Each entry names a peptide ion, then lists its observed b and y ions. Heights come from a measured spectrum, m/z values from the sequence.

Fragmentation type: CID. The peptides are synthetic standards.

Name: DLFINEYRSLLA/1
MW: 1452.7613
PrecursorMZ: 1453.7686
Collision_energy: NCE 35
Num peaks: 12
722.420 150 y6
732.356 20 b6
851.462 20 y7
895.420 10 b7
965.505 20 y8
1051.521 90 b8
1078.589 20 y9
1138.553 30 b9
1225.658 40 y10
1251.637 40 b10
1338.742 999 y11
1364.721 120 b11

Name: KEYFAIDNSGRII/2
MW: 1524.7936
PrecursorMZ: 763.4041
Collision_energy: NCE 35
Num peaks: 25
258.145 70 b2
387.709 20 y7^2
401.287 20 y3
421.208 110 b3
458.309 90 y4
534.753 20 b9^2
545.341 150 y5
568.277 140 b4
639.314 220 b5
641.315 669 b11^2
659.383 999 y6
697.857 739 b12^2
699.357 140 y12^2
752.398 230 b6
774.410 769 y7
867.425 539 b7
887.495 759 y8
958.532 859 y9
981.468 50 b8
1068.500 40 b9
1105.600 569 y10
1125.521 20 b10
1268.663 639 y11
1281.622 20 b11
1397.706 350 y12

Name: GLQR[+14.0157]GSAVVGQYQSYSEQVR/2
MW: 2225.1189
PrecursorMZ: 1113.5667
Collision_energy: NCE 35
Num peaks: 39
402.246 160 y3
469.288 110 b4
526.310 20 b5
531.289 30 y4
613.342 110 b6
618.321 140 y5
644.302 10 y10^2
684.379 120 b7
723.378 40 b14^2
781.384 170 y6
783.447 230 b8
804.910 110 b15^2
807.400 40 y14^2
848.426 60 b16^2
868.416 280 y7
879.426 60 y16^2
882.516 290 b9
939.537 130 b10
964.485 130 y17^2
996.474 210 y8
1028.514 60 y18^2
1067.596 270 b11
1085.056 220 y19^2
1159.538 390 y9
1230.659 240 b12
1287.596 70 y10
1344.618 999 y11
1358.718 519 b13
1443.686 659 y12
1445.750 140 b14
1542.755 110 y13
1608.813 250 b15
1613.792 130 y14
1695.845 70 b16
1700.824 150 y15
1757.845 509 y16
1824.887 240 b17
1927.962 40 y17
1952.946 30 b18

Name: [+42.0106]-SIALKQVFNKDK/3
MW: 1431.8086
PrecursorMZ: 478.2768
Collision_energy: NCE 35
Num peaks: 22
147.113 20 y1
243.134 60 b2
262.140 10 y2
314.171 80 b3
326.177 30 y5^2
342.208 20 b6^2
375.711 20 y6^2
390.235 10 y3
391.742 10 b7^2
427.255 30 b4
439.740 20 y7^2
504.278 210 y4
555.350 20 b5
560.330 440 y9^2
595.848 999 y10^2
643.859 280 b11^2
651.346 120 y5
652.390 280 y11^2
683.409 70 b6
750.414 30 y6
782.477 50 b7
878.473 20 y7

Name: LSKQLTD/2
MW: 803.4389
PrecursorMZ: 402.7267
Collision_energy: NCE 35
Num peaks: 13
134.045 192 y1
201.123 365 b2
235.092 480 y2
329.218 58 b3
336.208 519 b6^2
346.185 19 y6^2
348.177 38 y3
457.277 96 b4
476.235 58 y4
570.361 461 b5
604.330 999 y5
671.409 480 b6
691.362 768 y6

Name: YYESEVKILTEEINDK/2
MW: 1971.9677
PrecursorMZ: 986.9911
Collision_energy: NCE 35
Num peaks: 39
327.134 70 b2
376.183 150 y3
456.177 100 b3
489.267 190 y4
537.787 20 y9^2
543.209 40 b4
563.295 40 b9^2
601.835 30 y10^2
618.309 270 y5
651.369 60 y11^2
672.251 120 b5
715.891 10 y12^2
742.861 20 b12^2
747.352 190 y6
759.406 350 y13^2
771.320 240 b6
799.403 40 b13^2
823.928 170 y14^2
848.400 639 y7
856.425 20 b14^2
899.415 90 b7
905.459 160 y15^2
913.938 30 b15^2
961.484 999 y8
1012.499 480 b8
1074.568 869 y9
1125.583 400 b9
1202.663 859 y10
1226.630 110 b10
1301.731 440 y11
1355.673 180 b11
1430.774 120 y12
1484.716 150 b12
1517.806 140 y13
1597.800 150 b13
1646.848 70 y14
1711.843 60 b14
1809.912 10 y15
1826.870 140 b15

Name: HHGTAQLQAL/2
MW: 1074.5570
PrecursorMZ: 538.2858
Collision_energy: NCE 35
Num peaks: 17
203.139 50 y2
275.125 40 b2
316.649 20 b6^2
331.198 40 y3
373.191 110 b7^2
433.194 10 b4
437.220 689 b8^2
444.282 50 y4
472.738 999 b9^2
504.231 30 b5
572.340 10 y5
632.290 120 b6
643.377 20 y6
745.374 110 b7
801.446 20 y8
873.433 140 b8
944.470 10 b9

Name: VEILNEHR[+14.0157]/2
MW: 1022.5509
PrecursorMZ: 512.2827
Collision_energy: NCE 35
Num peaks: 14
189.135 70 y1
229.118 410 b2
285.143 20 y4^2
326.194 200 y2
342.202 310 b3
398.227 999 y6^2
455.236 180 y3
462.749 200 y7^2
569.329 569 b5
682.363 539 y5
698.372 40 b6
795.447 440 y6
835.431 80 b7
924.490 20 y7